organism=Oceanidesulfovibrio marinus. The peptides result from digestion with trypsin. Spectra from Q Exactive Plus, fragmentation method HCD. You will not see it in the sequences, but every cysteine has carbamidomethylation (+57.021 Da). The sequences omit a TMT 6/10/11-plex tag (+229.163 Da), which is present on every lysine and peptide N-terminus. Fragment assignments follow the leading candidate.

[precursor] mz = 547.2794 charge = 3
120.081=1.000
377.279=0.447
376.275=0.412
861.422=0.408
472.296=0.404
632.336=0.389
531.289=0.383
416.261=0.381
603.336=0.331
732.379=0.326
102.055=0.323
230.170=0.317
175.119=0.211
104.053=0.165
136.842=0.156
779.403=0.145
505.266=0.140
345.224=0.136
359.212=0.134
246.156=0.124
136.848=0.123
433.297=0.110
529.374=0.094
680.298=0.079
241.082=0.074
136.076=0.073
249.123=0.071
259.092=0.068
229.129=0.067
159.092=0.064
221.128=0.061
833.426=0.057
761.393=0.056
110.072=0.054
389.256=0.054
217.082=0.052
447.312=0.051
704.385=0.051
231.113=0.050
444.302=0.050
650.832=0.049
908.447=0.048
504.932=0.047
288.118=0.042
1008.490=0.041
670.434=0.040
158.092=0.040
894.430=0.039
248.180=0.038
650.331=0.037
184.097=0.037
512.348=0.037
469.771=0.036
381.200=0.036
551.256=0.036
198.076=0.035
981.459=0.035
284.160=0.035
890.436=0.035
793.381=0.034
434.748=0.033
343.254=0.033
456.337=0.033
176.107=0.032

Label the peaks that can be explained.
y1	175.119
y2	246.156
y3	345.224
y4	416.261
y5	531.289
y6	632.336
y7	779.403
y8	908.447
b1	359.212
b2	472.296
b3	603.336
b4	732.379
b5	861.422
b6	1008.490
y1-NH3	158.092
y2-NH3	229.129
y7-H2O	761.393
y7-H2O^2	381.200
y8-H2O	890.436
a2	444.302
a4	704.385
a5	833.426
int TD	217.082
int FT-CO	221.128
int FT-H2O	231.113
int EE-H2O	241.082
int FT	249.123
int EE	259.092
int TDA	288.118
Imm-E	102.055
Imm-M	104.053
Imm-F	120.081
intact tag	230.170

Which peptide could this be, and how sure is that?
EIMEEFTDAVAR, very high

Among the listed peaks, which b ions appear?
b1, b2, b3, b4, b5 and b6.

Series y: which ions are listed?
y1, y2, y3, y4, y5, y6, y7 and y8.

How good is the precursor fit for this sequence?
m/z (calc) = 547.2781; error = +2.3 ppm.